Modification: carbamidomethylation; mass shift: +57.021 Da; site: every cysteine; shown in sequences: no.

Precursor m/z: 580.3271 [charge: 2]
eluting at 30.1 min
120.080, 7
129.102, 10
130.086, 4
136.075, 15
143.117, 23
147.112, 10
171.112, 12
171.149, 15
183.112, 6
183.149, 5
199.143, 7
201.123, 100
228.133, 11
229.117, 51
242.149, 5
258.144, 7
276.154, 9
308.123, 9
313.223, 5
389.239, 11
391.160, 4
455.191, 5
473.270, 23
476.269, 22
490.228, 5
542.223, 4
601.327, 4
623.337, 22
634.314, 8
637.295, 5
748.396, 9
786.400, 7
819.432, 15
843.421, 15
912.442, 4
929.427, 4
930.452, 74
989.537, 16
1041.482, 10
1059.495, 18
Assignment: AVGLAFQPASAK (high)
Modified residues: none
Chemical formula: C53H86N14O15
Theoretical neutral mass: 1158.6397 Da
Mass error: -0.1 ppm
Explained intensity: 42%
Bond coverage: 7 of 11
Peak assignments:
m/z 120.080: imm(F)
m/z 129.102: y1-H2O
m/z 130.086: y1-NH3
m/z 143.117: a2
m/z 147.112: y1
m/z 171.112: b2
m/z 201.123: y2-NH3
m/z 228.133: b3
m/z 242.149: internal GLA
m/z 473.270: y5
m/z 601.327: y6
m/z 748.396: y7
m/z 819.432: y8
m/z 989.537: y10

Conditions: Enzymatic digestion was performed using trypsin. Tandem mass spectra were obtained on Orbitrap Fusion Lumos by means of HCD fragmentation.